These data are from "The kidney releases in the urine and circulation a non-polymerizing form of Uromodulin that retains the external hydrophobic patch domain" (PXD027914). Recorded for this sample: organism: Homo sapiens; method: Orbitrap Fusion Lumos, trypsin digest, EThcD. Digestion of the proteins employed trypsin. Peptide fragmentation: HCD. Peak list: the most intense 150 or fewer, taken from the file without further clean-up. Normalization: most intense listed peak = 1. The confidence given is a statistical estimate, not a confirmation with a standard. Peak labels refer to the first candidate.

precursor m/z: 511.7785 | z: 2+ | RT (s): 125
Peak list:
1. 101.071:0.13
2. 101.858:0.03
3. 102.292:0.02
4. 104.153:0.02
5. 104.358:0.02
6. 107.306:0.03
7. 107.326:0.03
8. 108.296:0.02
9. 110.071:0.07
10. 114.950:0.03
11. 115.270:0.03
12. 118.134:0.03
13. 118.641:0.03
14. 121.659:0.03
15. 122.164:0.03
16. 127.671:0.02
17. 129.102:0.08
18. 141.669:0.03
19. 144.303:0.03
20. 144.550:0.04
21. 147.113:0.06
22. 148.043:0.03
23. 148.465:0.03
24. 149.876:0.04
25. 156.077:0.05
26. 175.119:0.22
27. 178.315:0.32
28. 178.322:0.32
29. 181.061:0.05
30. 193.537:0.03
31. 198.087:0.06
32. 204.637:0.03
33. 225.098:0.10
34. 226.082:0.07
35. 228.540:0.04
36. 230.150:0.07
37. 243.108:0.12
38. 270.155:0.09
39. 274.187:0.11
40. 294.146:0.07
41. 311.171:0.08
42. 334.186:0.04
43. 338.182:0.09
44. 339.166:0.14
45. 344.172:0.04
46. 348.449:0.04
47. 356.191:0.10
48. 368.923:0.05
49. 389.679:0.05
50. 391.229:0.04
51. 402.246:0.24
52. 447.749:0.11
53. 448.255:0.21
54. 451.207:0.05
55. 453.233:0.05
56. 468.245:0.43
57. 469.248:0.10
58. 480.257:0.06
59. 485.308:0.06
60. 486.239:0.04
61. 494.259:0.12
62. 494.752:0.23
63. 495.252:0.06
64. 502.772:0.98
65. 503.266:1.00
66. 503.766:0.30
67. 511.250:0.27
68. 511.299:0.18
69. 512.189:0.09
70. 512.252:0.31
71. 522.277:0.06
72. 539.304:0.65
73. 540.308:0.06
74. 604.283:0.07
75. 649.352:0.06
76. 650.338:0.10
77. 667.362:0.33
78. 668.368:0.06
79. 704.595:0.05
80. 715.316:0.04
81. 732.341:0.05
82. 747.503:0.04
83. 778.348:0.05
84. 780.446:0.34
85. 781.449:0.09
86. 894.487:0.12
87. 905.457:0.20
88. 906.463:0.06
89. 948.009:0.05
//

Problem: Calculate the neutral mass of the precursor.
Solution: Evaluating 2 × (m/z − 1.00728) gives 1021.542 Da.

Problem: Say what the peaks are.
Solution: 175.119 (y1), 274.187 (y2), 402.246 (y3), 539.304 (y4), 270.155 (y4++), 667.362 (y5), 334.186 (y5++), 780.446 (y6), 894.487 (y7), 447.749 (y7++), 243.108 (b2), 356.191 (b3), 522.277 (y4-NH3), 650.338 (y5-NH3), 225.098 (b2-H2O), 226.082 (b2-NH3), 338.182 (b3-H2O), 339.166 (b3-NH3), 604.283 (b5-NH3), 732.341 (b6-NH3), 101.071 (a1), 502.772 (precursor-H2O++), 503.266 (precursor-NH3++), 110.071 (H immonium), 503.766 (precursor-NH3++ isotope), 540.308 (y4 isotope), 668.368 (y5 isotope), 781.449 (y6 isotope)

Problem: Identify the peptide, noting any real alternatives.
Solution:
  QNLQHQVR	99%